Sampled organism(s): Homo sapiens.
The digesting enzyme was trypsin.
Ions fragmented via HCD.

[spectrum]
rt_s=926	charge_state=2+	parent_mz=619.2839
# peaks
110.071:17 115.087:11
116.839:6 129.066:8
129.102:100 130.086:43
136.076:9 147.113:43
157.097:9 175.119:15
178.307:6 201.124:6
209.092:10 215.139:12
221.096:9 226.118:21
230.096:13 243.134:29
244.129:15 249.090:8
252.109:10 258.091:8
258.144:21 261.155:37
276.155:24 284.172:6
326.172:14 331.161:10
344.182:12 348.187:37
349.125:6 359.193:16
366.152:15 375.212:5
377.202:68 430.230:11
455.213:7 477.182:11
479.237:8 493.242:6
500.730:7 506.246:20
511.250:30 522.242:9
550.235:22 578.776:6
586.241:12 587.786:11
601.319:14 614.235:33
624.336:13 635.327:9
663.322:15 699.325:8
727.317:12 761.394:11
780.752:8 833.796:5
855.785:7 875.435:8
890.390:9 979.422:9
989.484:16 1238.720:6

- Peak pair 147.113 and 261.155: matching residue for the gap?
  Spacing 114.042 -> asparagine (N), residue mass 114.043.

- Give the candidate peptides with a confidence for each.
  M(+15.99)TNNHIYSNK 99%

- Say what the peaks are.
  imm. H 110.071; y1-H2O+ 129.102; y1-NH3+ 130.086; imm. Y 136.076; y1+ 147.113; a2+ 221.096; y2-NH3+ 244.129; b2+ 249.090; y2+ 261.155; y3-NH3+ 331.161; y3+ 348.187; NNH internal 366.152; NNHI internal 479.237; y4-H2O+ 493.242; y4+ 511.250; b5-CH4SO+ 550.235; a5+ 586.241; b5+ 614.235; y5+ 624.336; b6-CH4SO+ 663.322; a6+ 699.325; b6+ 727.317; y6+ 761.394; y7+ 875.435; b7+ 890.390; y8+ 989.484

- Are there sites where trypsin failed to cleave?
  None.

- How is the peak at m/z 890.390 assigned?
  m/z 890.390 is b7+: the first 7 residues (MTNNHIY), charge 1+.

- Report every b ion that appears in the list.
  b2, b5, b6 and b7.

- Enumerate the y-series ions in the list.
  y1, y2, y3, y4, y5, y6, y7 and y8.